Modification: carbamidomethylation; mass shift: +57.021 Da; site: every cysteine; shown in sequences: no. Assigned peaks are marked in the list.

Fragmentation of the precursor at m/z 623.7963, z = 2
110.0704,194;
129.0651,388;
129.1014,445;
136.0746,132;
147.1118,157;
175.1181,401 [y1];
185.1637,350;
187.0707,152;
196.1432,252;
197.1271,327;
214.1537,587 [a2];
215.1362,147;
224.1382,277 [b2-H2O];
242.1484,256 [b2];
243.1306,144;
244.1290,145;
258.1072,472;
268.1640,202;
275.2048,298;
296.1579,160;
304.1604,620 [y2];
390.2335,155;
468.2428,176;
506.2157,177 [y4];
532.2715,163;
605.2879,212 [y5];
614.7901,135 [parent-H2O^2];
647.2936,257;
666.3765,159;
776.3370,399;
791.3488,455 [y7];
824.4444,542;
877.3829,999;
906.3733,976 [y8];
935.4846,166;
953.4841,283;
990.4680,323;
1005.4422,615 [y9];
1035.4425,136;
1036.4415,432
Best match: QLVN[Deamidated]GEVSDER
Conf.: confident, 99%
Theoretical neutral mass: 1245.5837 Da
Explained intensity: 37%

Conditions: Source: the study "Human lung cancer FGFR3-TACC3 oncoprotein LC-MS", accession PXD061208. Sample organism: Homo sapiens. RIPA lysis, anti-FLAG M2 bead immunoprecipitation, FASP trypsin digestion; nanoLC (C18, 60 min gradient) on Orbitrap Exploris 480 with FAIMS (-40/-60 V), DDA HCD, label-free. Experimental condition: strain: A549; material: cell lysate immunoprecipitate; extract: anti-FLAG immunoprecipitation. The proteins underwent trypsin digestion. Fragmentation: HCD; instrument: Orbitrap Exploris 480.